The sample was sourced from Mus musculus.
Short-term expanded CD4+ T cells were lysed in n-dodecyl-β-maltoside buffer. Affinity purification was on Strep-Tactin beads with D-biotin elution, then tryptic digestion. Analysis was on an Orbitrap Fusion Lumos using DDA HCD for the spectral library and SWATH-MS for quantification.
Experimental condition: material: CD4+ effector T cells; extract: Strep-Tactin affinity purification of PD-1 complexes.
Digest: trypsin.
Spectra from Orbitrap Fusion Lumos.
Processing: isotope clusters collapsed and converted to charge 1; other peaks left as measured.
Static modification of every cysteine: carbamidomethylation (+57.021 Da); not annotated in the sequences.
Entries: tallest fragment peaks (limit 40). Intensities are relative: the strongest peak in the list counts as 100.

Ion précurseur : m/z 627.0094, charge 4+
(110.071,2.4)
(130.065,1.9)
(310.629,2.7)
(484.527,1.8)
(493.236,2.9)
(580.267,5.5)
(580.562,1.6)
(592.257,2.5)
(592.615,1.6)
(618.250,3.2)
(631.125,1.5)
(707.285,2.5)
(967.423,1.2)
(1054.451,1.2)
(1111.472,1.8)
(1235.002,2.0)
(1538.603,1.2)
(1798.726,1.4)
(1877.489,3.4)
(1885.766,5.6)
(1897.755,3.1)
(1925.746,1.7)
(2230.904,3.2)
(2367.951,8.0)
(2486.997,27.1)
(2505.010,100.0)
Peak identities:
493.236,y5+
580.267,y6+
967.423,y10+
1054.451,y11+
1111.472,y12+
1798.726,y18+
1885.766,y19+
2367.951,y25+
310.629,b7++
707.285,b8+
484.527,b15+++
1538.603,b16+
580.562,b19+++
1925.746,b20+
1897.755,a20+
2505.010,p+
110.071,imm. H
Leading candidate: HGSGSGHSS(fo)SYGQHGSGSGWSSSSGR - 0.20; or HGSGSGHSSS(fo)YGQHGSGSGWSSSSGR - 0.20; or none of these - 0.60
The peaks do not settle the modification site.